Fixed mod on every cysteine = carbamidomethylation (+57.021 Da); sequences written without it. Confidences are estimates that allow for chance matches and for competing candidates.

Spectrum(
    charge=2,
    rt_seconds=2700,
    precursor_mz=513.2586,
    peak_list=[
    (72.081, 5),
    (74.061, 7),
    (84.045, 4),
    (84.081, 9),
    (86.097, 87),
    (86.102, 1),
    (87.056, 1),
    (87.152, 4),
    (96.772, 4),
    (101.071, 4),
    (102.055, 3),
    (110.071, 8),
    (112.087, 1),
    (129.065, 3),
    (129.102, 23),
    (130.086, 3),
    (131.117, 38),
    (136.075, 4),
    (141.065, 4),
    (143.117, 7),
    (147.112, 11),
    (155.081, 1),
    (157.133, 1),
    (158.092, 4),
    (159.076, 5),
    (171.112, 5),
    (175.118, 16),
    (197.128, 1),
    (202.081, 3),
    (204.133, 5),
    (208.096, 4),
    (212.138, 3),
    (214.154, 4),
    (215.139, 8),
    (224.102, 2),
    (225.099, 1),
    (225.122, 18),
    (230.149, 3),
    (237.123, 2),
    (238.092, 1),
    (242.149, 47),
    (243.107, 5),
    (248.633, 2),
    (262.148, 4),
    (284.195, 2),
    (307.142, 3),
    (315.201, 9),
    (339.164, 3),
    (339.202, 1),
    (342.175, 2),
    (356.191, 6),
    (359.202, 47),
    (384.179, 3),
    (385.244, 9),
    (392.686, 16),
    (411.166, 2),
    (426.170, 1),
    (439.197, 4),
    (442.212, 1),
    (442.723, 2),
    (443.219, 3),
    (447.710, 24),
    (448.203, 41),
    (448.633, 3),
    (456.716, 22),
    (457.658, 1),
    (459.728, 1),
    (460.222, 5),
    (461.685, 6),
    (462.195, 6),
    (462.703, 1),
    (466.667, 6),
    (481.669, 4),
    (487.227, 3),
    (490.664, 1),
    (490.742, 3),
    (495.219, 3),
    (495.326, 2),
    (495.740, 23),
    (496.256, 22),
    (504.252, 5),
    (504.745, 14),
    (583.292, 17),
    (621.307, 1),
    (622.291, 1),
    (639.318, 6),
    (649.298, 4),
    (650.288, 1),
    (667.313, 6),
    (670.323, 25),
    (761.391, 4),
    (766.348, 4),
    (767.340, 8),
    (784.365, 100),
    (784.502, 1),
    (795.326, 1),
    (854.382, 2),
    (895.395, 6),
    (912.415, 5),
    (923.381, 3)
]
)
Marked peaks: 175.118 -> y1 +R | 262.148 -> y2 +S | 359.202 -> y3 +P | 496.256 -> y4 +H | 248.633 -> y4++ | 583.292 -> y5 +S | 670.323 -> y6 +S | 784.365 -> y7 +N | 392.686 -> y7++ | 912.415 -> y8 +Q | 456.716 -> y8++ | 242.149 -> b2 +LQ | 356.191 -> b3 +N | 443.219 -> b4 +S | 667.313 -> b6 +SH | 158.092 -> y1-NH3 | 342.175 -> y3-NH3 | 766.348 -> y7-H2O | 767.340 -> y7-NH3 | 895.395 -> y8-NH3 | 447.710 -> y8-H2O++ | 448.203 -> y8-NH3++ | 225.122 -> b2-NH3 | 339.164 -> b3-NH3 | 649.298 -> b6-H2O | 650.288 -> b6-NH3 | 214.154 -> a2 | 639.318 -> a6 | 504.252 -> precursor-H2O++ | 504.745 -> precursor-NH3++ | 202.081 -> internal-NS | 243.107 -> internal-QN | 426.170 -> internal-NSSH | 84.045 -> imm. Q-NH3 | 86.097 -> imm. L/I | 87.056 -> imm. N | 101.071 -> imm. Q | 110.071 -> imm. H | 112.087 -> imm. R-NH3
Proposed sequence: LQNSSHPSR (confidence 99%)
Mods: none
Mass error: -2.3 ppm
Backbone bonds with an ion: 8 of 8
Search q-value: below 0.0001
Precursor neutral mass: 1024.503 Da

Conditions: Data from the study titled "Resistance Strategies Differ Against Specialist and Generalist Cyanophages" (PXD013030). Experimental condition: organism: Synechococcus; treatment: cyanophage infection. Digest: trypsin. Spectra were acquired by HCD fragmentation; the instrument was Q Exactive.